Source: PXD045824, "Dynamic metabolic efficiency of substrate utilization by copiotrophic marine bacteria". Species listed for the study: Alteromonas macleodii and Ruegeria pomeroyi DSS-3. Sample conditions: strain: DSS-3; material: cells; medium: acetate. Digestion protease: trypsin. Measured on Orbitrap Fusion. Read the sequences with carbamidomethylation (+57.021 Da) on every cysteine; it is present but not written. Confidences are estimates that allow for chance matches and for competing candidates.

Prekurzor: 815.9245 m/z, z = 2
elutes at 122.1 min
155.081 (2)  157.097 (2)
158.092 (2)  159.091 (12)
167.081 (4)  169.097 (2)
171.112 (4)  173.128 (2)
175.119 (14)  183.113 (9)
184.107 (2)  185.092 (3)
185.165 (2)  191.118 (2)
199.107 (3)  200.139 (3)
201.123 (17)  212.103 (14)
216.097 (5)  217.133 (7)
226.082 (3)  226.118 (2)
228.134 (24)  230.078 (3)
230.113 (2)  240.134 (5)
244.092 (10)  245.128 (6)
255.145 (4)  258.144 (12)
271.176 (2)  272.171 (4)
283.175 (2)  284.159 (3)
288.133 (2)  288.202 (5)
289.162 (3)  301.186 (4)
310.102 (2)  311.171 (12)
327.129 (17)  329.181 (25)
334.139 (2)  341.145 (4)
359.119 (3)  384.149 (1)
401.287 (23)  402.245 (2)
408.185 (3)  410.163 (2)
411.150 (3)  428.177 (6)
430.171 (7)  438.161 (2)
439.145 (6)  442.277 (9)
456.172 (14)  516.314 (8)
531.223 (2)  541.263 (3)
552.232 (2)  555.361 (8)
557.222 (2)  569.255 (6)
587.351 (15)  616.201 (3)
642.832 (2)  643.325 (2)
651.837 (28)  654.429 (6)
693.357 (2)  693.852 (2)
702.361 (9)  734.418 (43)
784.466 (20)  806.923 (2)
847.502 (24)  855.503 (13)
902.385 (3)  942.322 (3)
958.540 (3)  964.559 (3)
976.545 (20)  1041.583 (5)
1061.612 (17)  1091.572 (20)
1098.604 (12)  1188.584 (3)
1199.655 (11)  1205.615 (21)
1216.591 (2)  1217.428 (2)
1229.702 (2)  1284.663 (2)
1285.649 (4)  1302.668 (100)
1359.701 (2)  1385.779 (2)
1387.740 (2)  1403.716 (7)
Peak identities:
m/z 175.119: y_1 +R
m/z 288.202: y_2 +L
m/z 401.287: y_3 +I
m/z 516.314: y_4 +D
m/z 587.351: y_5 +A
m/z 734.418: y_6 +F
m/z 847.502: y_7 +I
m/z 976.545: y_8 +E
m/z 1091.572: y_9 +D
m/z 1205.615: y_10 +N
m/z 1302.668: y_11 +P
m/z 651.837: y_11++
m/z 1403.716: y_12 +T
m/z 702.361: y_12++
m/z 228.134: b_3 +AGV
m/z 329.181: b_4 +T
m/z 158.092: y_1-NH3
m/z 271.176: y_2-NH3
m/z 958.540: y_8-H2O
m/z 1188.584: y_10-NH3
m/z 1284.663: y_11-H2O
m/z 1285.649: y_11-NH3
m/z 642.832: y_11-H2O++
m/z 643.325: y_11-NH3++
m/z 693.357: y_12-H2O++
m/z 693.852: y_12-NH3++
m/z 311.171: b_4-H2O
m/z 200.139: a_3
m/z 301.186: a_4
m/z 806.923: p-H2O++
m/z 157.097: internal-GV
m/z 171.112: internal-TP-CO
m/z 173.128: internal-VT-CO
m/z 183.113: internal-VT-H2O
m/z 184.107: internal-PN-CO
m/z 199.107: internal-TP
m/z 201.123: internal-VT
m/z 212.103: internal-PN
m/z 230.078: internal-ND
m/z 240.134: internal-GVT-H2O
m/z 258.144: internal-GVT
m/z 327.129: internal-PND
m/z 334.139: internal-FAD
m/z 359.119: internal-NDE
m/z 428.177: internal-TPND
m/z 456.172: internal-PNDE
m/z 569.255: internal-PNDEI
First choice: AGVTPNDEIFADILR
Confidence in the match: 0.99
Elemental formula: C72H115N19O24; Theoretical neutral mass: 1629.8362 Da; Precursor error: -1.1 ppm; Backbone bonds with an ion: 12 of 14; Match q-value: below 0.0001; Protein: GTPase Der (der, Q5LR04); Protein's organism: Ruegeria pomeroyi